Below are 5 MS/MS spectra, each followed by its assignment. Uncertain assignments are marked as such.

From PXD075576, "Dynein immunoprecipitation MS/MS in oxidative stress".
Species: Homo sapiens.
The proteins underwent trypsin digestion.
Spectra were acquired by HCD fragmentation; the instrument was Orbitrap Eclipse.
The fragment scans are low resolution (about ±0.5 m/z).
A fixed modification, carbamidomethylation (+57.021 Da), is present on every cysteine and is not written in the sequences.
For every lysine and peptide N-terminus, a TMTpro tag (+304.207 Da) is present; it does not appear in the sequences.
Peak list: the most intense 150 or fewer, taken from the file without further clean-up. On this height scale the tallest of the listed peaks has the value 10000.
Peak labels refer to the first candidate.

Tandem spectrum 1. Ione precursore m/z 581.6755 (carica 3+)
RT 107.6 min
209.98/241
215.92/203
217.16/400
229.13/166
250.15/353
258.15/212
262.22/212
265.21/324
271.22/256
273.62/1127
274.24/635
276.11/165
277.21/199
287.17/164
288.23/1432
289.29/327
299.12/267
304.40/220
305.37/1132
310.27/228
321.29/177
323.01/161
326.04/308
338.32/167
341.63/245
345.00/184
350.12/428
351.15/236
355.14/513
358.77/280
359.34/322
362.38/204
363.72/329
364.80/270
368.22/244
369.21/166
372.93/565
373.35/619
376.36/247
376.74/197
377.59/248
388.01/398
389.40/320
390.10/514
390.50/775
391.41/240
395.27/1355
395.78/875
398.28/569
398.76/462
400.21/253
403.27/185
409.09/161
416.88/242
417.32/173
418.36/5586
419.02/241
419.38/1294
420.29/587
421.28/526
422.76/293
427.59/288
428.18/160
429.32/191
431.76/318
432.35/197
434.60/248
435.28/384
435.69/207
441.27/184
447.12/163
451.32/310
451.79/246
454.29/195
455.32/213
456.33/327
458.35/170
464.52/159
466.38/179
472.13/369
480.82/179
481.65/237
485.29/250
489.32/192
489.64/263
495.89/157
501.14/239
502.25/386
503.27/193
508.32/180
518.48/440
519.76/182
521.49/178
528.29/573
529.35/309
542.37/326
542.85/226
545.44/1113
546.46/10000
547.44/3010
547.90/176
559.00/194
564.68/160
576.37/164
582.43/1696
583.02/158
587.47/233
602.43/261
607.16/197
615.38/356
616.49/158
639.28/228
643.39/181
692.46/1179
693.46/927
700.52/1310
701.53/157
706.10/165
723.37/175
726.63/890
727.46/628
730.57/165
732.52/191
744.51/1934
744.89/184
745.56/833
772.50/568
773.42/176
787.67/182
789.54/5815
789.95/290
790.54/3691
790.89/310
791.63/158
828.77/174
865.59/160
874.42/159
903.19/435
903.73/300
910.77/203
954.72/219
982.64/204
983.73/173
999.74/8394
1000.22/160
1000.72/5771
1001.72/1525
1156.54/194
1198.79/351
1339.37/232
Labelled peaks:
ion	m/z
y2	288.23
y4	545.44
y5	692.46
y6	789.54
y6^2+	395.27
y8	999.74
b1	418.36
b2	546.46
b4	744.51
b6	954.72
b8	1198.79
y2-NH3	271.22
b4-H2O	726.63
a2	518.48
y4^2+ or b2^2+	273.62
b2 13C	547.44
Ranked matches:
1) LQPTPLPFQELR 0.99
Molecular formula: C75[13C]7H132N18[15N]2O21 | Error: -0.3 ppm | Observed mass: 1742.005 Da | Order taken from the database: P3-T4, P5-L6, Q9-E10, L11-R12

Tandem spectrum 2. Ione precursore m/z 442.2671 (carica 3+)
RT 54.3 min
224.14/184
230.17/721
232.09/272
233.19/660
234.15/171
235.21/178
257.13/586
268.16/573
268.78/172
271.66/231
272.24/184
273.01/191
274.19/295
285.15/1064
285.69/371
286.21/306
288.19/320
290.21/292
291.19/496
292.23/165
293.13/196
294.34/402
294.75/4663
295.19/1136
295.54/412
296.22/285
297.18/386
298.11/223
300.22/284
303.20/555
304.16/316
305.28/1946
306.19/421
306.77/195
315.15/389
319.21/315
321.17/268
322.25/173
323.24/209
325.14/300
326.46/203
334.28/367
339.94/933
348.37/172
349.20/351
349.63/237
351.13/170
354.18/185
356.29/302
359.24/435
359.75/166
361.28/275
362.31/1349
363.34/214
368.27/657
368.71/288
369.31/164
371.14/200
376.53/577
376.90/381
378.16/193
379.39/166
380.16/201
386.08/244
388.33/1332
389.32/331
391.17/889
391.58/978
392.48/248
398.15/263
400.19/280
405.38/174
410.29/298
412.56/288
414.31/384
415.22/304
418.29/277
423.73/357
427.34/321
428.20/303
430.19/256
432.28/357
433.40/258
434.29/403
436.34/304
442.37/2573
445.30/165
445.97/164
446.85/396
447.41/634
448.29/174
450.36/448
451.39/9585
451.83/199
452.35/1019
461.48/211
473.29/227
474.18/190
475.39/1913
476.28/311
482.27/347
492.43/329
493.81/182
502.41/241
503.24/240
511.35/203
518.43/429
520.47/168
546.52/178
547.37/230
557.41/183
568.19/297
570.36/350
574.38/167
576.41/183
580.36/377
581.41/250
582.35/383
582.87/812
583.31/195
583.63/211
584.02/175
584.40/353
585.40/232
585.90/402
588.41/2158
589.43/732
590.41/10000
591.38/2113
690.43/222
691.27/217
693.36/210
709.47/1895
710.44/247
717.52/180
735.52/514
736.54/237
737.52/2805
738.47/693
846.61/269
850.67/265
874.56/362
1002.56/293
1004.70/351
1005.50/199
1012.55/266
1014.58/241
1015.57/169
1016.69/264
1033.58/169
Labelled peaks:
ion	m/z
y3	432.28
y4	588.41
y4^2+	294.75
y5	735.52
Ranked matches:
1) FHFRRTR at M+1 0.35
Observed mass: 1323.779 Da (M+1 peak)

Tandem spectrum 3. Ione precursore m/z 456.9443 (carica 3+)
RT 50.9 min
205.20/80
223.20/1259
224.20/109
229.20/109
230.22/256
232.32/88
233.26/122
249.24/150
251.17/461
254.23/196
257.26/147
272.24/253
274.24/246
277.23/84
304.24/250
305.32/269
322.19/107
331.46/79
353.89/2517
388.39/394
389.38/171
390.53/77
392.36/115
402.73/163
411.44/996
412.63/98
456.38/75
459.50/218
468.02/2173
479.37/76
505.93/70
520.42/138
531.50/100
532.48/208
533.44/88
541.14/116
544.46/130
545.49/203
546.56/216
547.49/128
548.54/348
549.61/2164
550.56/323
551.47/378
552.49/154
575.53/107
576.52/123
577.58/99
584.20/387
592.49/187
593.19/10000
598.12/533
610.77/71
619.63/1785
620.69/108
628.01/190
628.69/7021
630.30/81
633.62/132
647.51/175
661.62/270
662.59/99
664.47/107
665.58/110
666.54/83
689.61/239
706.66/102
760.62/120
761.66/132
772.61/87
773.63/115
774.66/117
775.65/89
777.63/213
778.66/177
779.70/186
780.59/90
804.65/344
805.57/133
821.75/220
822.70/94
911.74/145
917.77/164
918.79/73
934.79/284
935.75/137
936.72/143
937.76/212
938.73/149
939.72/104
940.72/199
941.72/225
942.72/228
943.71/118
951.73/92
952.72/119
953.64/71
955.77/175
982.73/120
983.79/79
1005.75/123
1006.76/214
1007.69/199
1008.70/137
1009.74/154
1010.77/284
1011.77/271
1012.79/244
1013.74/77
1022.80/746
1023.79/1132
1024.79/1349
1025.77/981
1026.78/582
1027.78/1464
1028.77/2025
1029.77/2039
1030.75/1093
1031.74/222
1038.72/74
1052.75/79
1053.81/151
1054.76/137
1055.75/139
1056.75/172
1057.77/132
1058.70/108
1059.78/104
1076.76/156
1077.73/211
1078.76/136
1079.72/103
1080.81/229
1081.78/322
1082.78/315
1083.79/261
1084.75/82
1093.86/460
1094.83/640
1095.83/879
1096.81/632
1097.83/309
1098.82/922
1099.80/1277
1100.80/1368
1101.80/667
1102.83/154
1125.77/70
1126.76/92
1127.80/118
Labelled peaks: -
Ranked matches: unassigned
Observed mass: 1367.811 Da

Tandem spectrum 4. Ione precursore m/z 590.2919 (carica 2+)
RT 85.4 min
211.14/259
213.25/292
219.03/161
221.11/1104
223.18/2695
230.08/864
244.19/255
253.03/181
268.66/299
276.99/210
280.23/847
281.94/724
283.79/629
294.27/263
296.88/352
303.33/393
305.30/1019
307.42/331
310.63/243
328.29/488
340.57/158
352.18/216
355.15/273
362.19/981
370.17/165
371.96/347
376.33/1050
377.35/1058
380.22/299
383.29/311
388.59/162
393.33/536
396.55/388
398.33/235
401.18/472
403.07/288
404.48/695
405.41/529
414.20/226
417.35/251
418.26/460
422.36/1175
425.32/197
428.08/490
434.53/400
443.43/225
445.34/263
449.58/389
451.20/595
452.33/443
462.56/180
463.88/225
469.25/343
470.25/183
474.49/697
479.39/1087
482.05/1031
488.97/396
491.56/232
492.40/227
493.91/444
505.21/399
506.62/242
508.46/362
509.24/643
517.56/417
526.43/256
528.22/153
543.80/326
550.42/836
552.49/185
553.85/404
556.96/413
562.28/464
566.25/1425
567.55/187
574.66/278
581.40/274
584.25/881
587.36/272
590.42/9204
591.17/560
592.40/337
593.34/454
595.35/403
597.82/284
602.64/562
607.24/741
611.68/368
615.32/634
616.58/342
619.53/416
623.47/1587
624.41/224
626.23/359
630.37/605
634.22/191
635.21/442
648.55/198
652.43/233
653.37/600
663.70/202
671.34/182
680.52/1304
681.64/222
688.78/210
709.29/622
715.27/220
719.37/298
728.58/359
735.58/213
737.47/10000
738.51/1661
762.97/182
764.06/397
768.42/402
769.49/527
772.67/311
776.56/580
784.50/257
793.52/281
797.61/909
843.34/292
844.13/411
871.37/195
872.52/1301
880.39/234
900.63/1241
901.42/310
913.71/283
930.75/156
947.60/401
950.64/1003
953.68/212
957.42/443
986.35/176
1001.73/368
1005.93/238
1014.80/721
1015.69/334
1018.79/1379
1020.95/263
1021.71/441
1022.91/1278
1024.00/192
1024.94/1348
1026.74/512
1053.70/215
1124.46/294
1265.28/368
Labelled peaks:
ion	m/z
y2	223.18
y3	280.23
b1	362.19
b3	566.25
b4	623.47
b5	680.52
b6	737.47
b7	900.63
a7	872.52
b4 13C	624.41
b5 13C	681.64
b6 13C	738.51
Ranked matches:
1) GFGGGGYGGF 0.99
Molecular formula: C49[13C]7H75N11[15N]2O15 | Error: +1.0 ppm | Observed mass: 1178.569 Da | Order taken from the database: F2-G3, G9-F10

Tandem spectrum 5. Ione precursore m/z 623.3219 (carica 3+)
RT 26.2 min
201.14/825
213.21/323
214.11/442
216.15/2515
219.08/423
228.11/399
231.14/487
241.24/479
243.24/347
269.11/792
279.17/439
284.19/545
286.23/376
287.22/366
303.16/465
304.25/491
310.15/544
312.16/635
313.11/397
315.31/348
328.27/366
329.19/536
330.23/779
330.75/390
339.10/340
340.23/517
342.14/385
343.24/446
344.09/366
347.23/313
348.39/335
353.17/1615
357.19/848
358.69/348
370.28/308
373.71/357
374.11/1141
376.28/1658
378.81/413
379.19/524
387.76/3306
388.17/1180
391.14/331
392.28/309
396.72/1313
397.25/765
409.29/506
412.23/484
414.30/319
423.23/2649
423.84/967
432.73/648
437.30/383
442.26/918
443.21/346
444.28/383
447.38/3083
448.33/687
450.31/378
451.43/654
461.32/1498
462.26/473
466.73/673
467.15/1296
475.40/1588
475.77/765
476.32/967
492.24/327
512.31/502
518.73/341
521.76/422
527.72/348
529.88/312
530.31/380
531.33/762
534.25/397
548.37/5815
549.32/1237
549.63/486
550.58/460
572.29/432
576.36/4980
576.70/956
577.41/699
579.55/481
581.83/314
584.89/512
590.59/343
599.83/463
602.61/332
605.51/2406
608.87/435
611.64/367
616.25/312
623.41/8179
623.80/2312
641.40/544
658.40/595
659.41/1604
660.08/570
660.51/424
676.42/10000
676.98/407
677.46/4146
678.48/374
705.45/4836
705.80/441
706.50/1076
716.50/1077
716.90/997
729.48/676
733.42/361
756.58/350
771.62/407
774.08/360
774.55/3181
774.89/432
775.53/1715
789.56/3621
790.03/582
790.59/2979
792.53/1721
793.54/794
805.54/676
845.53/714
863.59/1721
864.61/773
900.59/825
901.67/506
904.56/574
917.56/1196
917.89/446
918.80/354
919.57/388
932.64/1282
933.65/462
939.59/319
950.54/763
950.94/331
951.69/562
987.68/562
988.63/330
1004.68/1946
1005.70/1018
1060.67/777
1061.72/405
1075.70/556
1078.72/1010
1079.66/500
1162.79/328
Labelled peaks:
ion	m/z
y4	461.32
y5	548.37
y6	676.42
y7	789.56
y8	917.56
y9	1004.68
y10	1075.70
b1	376.28
b2	447.38
b3	576.36
b4	705.45
b5	792.53
b6	863.59
b7	950.54
b8	1078.72
y3-NH3	357.19
y6-NH3	659.41
a1	348.39
b2 13C	448.33
y4 13C	462.26
y5 13C	549.32
b5 13C	793.54
b6 13C	864.61
y9 13C	1005.70
b8 13C	1079.66
Ranked matches:
1) AAEESASQIQSSAQR at M+1 0.99
Molecular formula: C69[13C]7H128N22[15N]2O30 | Observed mass: 1866.944 Da (M+1 peak) | Order taken from the database: S12-R15